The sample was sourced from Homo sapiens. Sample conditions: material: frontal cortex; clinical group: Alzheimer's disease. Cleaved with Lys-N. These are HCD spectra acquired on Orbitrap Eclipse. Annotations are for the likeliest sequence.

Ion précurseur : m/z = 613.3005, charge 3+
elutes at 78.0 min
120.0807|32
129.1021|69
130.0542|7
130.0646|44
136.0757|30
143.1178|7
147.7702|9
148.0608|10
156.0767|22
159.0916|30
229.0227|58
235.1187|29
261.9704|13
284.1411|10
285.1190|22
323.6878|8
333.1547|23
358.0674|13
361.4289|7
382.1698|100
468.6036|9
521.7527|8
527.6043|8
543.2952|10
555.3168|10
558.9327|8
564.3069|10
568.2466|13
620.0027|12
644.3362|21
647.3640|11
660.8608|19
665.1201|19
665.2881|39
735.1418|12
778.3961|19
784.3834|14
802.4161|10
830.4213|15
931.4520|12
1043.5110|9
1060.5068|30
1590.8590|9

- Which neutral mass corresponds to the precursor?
  The value is 1836.880 Da, the product of (m/z − 1.00728) and 3.

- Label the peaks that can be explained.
  148.0608 (y1 +E) | 285.1190 (y2 +H) | 382.1698 (y3 +P) | 568.2466 (y4 +W) | 333.1547 (y5++ +P) | 778.3961 (y6 +L) | 543.2952 (b6) | 644.3362 (b7 +T) | 830.4213 (b8 +W) | 931.4520 (b9 +T) | 1060.5068 (b10 +E) | 521.7527 (b10-H2O++) | 802.4161 (a8) | 159.0916 (imm W)

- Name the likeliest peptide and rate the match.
  1) KSGAQATWTELPWPHE: confident, 99%

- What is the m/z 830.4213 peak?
  The signal at m/z 830.4213 corresponds to b8, namely the first 8 residues (KSGAQATW), charge 1+.

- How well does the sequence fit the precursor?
  Taking 613.3004 as the calculated m/z, the error equals +0.1 ppm.